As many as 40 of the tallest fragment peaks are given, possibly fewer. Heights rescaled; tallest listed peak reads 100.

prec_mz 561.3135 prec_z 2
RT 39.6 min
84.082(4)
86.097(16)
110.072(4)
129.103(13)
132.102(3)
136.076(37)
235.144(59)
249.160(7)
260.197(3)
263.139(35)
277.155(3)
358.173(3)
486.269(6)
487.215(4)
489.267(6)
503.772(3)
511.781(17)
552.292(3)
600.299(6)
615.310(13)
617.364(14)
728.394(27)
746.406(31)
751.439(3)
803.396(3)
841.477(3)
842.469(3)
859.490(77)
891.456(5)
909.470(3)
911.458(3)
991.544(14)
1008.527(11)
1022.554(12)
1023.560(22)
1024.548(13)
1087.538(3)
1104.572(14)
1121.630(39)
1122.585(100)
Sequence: VYIEKNDKL 0.99
Modifications: none; Explained intensity: 63%; Bonds covered: 7 of 8; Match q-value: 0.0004; From protein: Receptor tyrosine-protein kinase erbB-3 (ERBB3, P21860); Protein's organism: Homo sapiens; Order taken from the database: N6-D7
Matched peaks:
132.102 y1
260.197 y2
489.267 y4
617.364 y5
746.406 y6
859.490 y7
1022.554 y8
511.781 y8^2
263.139 b2
728.394 y6-H2O
841.477 y7-H2O
842.469 y7-NH3
235.144 a2
1121.630 p
249.160 YI-CO internal
277.155 YI internal
358.173 KND internal
486.269 KNDK internal
487.215 EKND internal
84.082 K-NH3 immonium
86.097 L/I immonium
136.076 Y immonium

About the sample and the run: Biological source: Homo sapiens. Sample conditions: material: lung tumor tissue; clinical group: non-small cell lung carcinoma; extract: MHC class I immunoprecipitation (W6/32), eluted peptides. There was no protease digestion in this experiment. The measurements were made on orbitrap.